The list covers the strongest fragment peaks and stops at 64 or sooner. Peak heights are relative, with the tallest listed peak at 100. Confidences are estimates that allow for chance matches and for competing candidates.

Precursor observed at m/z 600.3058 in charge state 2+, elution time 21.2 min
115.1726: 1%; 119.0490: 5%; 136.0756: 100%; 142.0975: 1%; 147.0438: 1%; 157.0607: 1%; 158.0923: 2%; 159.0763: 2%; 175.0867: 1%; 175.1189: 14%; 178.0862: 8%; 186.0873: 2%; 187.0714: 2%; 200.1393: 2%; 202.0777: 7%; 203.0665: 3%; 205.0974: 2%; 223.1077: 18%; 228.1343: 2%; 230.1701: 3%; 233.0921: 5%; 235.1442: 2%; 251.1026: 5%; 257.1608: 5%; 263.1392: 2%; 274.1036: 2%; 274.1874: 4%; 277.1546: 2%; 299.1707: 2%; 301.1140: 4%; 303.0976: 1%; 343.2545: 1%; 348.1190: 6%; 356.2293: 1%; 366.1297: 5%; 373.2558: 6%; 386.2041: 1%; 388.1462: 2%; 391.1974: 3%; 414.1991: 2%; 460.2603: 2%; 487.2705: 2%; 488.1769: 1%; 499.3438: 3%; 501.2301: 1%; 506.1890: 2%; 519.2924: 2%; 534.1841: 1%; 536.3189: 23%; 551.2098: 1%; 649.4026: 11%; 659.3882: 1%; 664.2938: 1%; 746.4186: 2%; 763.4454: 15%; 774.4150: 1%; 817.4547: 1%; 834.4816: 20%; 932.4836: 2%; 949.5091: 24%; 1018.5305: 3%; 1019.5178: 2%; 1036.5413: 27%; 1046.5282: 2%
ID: YSDANIYVVR, confident, 99%
PTMs: none | Monoisotopic mass: 1198.5982 Da | Precursor error: -1.0 ppm | Intensity explained: 87% | Cleavages seen: 9 of 9 | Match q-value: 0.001 | Neutral mass: 1198.597 Da | Order taken from the database: none
Interpreted peaks: 136.0756 (immonium Y); 158.0923 (y1-NH3); 159.0763 (int. DA-CO); 175.1189 (y1); 186.0873 (int. AN); 187.0714 (int. DA); 200.1393 (int. NI-CO); 203.0665 (int. SD); 223.1077 (a2); 228.1343 (int. NI); 233.0921 (b2-H2O); 235.1442 (int. YV-CO); 251.1026 (b2); 257.1608 (y2-NH3); 263.1392 (int. YV); 274.1036 (int. SDA); 274.1874 (y2); 277.1546 (int. IY); 299.1707 (int. ANI); 301.1140 (int. DAN); 348.1190 (b3-H2O); 356.2293 (y3-NH3); 366.1297 (b3); 373.2558 (y3); 388.1462 (int. SDAN); 391.1974 (int. NIY); 414.1991 (int. DANI); 519.2924 (y4-NH3); 534.1841 (b5-NH3); 536.3189 (y4); 551.2098 (b5); 649.4026 (y5); 664.2938 (b6); 746.4186 (y6-NH3); 763.4454 (y6); 817.4547 (y7-NH3); 834.4816 (y7); 932.4836 (y8-NH3); 949.5091 (y8); 1018.5305 (y9-H2O); 1019.5178 (y9-NH3); 1036.5413 (y9)

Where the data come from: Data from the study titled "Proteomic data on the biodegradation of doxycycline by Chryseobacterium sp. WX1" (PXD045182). Sample species: Chryseobacterium sp. P567. Experimental condition: strain: WX1; material: cells; time: 24 h; medium: doxycycline degradation medium. Digestion of the proteins employed trypsin. Spectra from Orbitrap Exploris 480, fragmentation method HCD.